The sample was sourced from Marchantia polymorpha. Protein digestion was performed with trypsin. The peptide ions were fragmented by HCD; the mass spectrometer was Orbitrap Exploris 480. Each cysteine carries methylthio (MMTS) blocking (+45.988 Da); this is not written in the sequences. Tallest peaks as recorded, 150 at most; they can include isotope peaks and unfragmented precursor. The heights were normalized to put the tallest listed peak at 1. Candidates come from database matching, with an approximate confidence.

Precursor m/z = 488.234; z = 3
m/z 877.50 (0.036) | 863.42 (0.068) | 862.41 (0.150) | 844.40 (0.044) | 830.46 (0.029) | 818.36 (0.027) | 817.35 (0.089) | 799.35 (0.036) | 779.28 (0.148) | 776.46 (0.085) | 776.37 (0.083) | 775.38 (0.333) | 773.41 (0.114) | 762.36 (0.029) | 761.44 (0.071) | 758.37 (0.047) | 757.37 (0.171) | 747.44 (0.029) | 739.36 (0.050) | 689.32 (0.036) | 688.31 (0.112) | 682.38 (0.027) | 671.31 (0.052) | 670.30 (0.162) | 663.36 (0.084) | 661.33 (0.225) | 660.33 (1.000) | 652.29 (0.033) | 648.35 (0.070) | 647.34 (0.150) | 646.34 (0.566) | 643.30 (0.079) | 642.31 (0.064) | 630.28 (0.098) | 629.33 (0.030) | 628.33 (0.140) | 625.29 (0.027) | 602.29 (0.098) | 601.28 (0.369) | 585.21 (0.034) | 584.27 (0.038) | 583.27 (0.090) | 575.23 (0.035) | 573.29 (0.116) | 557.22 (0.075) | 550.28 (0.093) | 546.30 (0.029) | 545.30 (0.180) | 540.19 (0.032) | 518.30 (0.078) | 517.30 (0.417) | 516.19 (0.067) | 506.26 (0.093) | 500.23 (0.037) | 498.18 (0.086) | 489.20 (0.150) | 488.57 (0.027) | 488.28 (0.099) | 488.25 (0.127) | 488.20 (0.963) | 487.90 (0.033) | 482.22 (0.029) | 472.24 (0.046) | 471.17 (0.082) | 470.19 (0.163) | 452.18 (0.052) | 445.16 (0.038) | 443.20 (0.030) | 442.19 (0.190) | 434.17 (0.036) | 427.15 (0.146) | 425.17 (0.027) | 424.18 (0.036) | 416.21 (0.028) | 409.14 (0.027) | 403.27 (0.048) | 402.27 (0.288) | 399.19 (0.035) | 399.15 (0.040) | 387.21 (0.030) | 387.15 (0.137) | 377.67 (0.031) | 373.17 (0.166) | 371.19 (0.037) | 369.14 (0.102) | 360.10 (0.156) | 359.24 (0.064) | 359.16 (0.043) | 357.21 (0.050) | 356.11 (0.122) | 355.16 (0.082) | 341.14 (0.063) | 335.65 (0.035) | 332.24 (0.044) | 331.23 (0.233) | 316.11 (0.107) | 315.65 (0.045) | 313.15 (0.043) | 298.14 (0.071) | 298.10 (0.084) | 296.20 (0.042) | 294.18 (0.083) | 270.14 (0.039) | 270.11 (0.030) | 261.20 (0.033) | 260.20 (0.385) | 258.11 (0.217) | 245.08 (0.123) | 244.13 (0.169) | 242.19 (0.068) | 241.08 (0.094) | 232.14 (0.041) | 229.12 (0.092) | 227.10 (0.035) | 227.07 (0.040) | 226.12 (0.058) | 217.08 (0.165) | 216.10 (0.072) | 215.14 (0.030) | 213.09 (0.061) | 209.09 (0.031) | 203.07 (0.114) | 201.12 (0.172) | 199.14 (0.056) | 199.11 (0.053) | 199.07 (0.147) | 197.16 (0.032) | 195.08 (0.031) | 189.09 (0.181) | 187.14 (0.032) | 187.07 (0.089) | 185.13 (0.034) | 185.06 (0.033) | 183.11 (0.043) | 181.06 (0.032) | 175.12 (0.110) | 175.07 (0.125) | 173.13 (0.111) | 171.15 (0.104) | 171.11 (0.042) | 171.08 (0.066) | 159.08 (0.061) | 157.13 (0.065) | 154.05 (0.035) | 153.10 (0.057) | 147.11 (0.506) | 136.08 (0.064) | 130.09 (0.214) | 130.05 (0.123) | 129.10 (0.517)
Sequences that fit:
  KDEDLSEEDAALK: 0.99
Modifications: none | Theoretical neutral mass: 1461.6835 Da | Matched intensity: 45% | Backbone bonds with an ion: 10 of 12 | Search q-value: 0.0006 | Measured neutral mass: 1461.680 Da
Fragment annotation:
129.10 → y1-18
130.09 → y1-17
147.11 → y1
226.12 → b2-18
227.10 → b2-17
242.19 → y2-18
244.13 → b2
258.11 → DAA internal
260.20 → y2
261.20 → y2 isotope
298.10 → EDA-18 internal
316.11 → EDA internal
331.23 → y3
332.24 → y3 isotope
335.65 → b6-18^2
355.16 → b3-18
360.10 → DED internal
371.19 → DAAL internal
373.17 → b3
387.15 → EDAA internal
402.27 → y4
403.27 → y4 isotope
445.16 → EEDA internal
470.19 → b4-18
471.17 → b4-17
517.30 → y5
518.30 → y5 isotope
573.29 → a5
583.27 → b5-18
584.27 → b5-18 isotope
601.28 → b5
602.29 → b5 isotope
628.33 → y6-18
629.33 → y6-18 isotope
646.34 → y6
647.34 → y6 isotope
670.30 → b6-18
671.31 → b6-18 isotope
688.31 → b6
689.32 → b6 isotope
757.37 → y7-18
758.37 → y7-18 isotope
775.38 → y7
799.35 → b7-18
817.35 → b7
818.36 → b7 isotope
844.40 → y8-18
862.41 → y8
863.42 → y8 isotope